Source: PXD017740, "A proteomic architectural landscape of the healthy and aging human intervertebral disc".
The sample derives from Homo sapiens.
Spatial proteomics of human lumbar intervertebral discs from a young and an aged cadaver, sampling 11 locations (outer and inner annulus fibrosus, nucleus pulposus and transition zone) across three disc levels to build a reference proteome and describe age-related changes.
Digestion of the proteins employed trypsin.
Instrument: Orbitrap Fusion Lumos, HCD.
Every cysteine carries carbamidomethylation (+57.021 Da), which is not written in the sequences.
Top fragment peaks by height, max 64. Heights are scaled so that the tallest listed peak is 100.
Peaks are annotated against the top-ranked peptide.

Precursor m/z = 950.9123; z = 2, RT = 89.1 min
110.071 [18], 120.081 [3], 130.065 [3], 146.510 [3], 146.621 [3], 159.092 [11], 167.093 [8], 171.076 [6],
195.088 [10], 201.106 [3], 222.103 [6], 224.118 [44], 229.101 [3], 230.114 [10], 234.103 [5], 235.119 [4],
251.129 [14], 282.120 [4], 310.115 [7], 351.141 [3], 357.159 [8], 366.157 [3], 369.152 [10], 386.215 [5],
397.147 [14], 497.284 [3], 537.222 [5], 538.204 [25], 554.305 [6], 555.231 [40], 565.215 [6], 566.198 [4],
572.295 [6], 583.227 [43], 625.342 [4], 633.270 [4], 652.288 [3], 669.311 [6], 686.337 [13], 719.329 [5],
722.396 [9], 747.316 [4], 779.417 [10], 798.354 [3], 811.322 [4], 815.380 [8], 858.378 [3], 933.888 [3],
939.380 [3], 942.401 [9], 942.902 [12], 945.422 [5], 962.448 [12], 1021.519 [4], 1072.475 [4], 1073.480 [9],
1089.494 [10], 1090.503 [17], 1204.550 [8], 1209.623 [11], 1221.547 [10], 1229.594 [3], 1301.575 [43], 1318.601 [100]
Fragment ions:
230.114 y(2) +PN
386.215 y(3) +R
572.295 y(4) +W
686.337 y(5) +N
815.380 y(6) +E
962.448 y(7) +F
1090.503 y(8) +Q
1221.547 y(9) +M
1318.601 y(10) +P
583.227 b(5)
811.322 b(7) +PM
939.380 b(8) +Q
669.311 y(5)-NH3
798.354 y(6)-NH3
945.422 y(7)-NH3
1073.480 y(8)-NH3
1301.575 y(10)-NH3
719.329 y(11)-H2O(2+)
565.215 b(5)-H2O
555.231 a(5)
942.401 p-NH3(2+)
167.093 int GH-CO
195.088 int GH
201.106 int PM-CO
229.101 int PM
235.119 int HP
310.115 int DGH
357.159 int PMQ
366.157 int HPM
397.147 int SDGH
633.270 int PMQFE
747.316 int PMQFEN
110.071 imm(H)
120.081 imm(F)
159.092 imm(W)
942.902 p-NH3(2+) iso1
Candidate sequences:
1) WSDGHPMQFENWRPN - 99%
Mods: none
Chemical formula: C85H113N25O24S
Explained intensity: 68%
Protein match: Aggrecan core protein (ACAN, P16112)
Taxon: Homo sapiens
Observed mass: 1899.810 Da
Cleavage: one end was not made by the enzyme
Stretches of unproven order: W1-H5, P14-N15